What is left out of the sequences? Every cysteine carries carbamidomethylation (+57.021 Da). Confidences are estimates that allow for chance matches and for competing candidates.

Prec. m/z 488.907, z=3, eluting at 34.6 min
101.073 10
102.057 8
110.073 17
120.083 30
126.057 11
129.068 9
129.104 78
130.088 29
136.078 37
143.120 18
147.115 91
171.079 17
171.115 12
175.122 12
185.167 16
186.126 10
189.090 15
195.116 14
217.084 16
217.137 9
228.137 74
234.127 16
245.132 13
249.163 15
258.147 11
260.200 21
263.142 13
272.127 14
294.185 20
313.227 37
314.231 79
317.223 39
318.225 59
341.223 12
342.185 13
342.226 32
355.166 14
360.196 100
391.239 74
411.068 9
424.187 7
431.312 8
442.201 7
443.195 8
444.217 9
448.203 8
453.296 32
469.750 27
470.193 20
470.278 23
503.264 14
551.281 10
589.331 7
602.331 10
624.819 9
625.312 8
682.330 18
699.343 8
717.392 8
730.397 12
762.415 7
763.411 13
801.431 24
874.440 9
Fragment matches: 101.073: imm(Q), 102.057: imm(E), 110.073: imm(H), 120.083: imm(F), 136.078: imm(Y), 175.122: y1, 189.090: a2, 217.084: b2, 469.750: y8²⁺, 503.264: y4, 551.281: y9²⁺, 602.331: y5, 624.819: y10²⁺, 682.330: y11²⁺, 730.397: y6, 801.431: y7
Leading candidate: TDFYHAQVAQER 99%
Matched intensity: 19%; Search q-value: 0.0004; From protein: Transglutaminase family protein (RAK27_00225, A0AAW9JTR6); Species: Carnobacterium maltaromaticum

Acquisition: Experimental condition: material: bacterial cells; medium: meat simulation medium; time: exponential growth phase. Proteins were digested with trypsin. Precursors were fragmented using HCD; instrument: Q Exactive HF-X.